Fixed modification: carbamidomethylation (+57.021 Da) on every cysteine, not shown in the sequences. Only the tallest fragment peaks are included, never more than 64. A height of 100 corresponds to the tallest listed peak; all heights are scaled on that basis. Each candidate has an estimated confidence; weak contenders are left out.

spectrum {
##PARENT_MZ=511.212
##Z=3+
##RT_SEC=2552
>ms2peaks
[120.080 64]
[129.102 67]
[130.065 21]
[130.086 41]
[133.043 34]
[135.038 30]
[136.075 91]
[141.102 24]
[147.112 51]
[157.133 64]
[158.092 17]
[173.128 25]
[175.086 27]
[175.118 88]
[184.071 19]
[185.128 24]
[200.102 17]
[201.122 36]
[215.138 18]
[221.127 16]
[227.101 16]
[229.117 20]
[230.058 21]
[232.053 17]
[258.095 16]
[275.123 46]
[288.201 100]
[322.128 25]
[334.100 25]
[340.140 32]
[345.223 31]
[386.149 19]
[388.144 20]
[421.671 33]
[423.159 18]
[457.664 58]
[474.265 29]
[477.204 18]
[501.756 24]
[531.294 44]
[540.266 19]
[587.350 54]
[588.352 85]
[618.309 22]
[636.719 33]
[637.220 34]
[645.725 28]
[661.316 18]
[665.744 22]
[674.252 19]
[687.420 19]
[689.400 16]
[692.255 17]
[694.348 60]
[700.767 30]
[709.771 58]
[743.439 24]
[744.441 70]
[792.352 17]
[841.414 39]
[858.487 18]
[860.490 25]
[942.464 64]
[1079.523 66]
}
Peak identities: 147.112 is y1+, 618.309 is y5+, 674.252 is y11++, 709.771 is y12++, 185.128 is b2+, 129.102 is y1-H2O+, 130.086 is y1-NH3+, 665.744 is y11-NH3++, 700.767 is y12-H2O++, 157.133 is a2+
Proposed peptide: LAQESTMDIENDK with a calcium ion in place of two protons (+37.947 Da); the site is not settled - about even, 40%
Neutral mass: 1530.614 Da

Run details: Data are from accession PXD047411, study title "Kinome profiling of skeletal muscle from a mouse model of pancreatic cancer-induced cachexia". Organism(s): Mus musculus. Sample details: strain: C57BL/6J; material: quadriceps muscle; extract: multiplexed kinase inhibitor bead enrichment. The protein sample was treated with trypsin for digestion. Spectra were acquired by HCD fragmentation; the instrument was Q Exactive HF.